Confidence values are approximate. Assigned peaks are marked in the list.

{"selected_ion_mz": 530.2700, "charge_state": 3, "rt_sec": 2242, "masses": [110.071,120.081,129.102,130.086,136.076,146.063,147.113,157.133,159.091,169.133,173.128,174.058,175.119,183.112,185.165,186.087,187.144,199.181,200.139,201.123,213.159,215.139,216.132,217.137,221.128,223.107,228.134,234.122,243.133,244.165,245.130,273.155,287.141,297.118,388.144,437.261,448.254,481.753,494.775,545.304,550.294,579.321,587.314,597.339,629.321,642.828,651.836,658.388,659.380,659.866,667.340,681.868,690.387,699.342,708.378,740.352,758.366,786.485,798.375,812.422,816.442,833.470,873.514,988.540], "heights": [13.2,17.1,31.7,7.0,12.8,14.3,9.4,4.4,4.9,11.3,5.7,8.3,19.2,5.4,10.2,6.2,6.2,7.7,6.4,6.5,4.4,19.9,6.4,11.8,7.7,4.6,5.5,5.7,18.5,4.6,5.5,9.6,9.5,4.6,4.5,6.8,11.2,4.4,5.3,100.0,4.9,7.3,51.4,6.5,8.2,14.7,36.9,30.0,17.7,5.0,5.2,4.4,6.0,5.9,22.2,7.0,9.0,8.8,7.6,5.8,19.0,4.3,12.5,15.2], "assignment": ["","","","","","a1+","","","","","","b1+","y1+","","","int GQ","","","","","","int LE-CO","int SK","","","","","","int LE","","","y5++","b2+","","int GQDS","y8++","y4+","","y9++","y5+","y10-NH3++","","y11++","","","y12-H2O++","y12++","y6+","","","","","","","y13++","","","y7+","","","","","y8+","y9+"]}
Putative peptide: [Acetyl]-MLEGQDSKLPSSVR
P(correct): 99%
Modified residues: acetylation on the N-terminus | Molecular formula: C66H113N19O24S | Calculated monoisotopic mass: 1587.7927 Da | Intensity explained: 56% | Cleavages seen: 10 of 13 | Organism: Homo sapiens

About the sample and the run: The material is from Homo sapiens. Peptides were fragmented with HCD.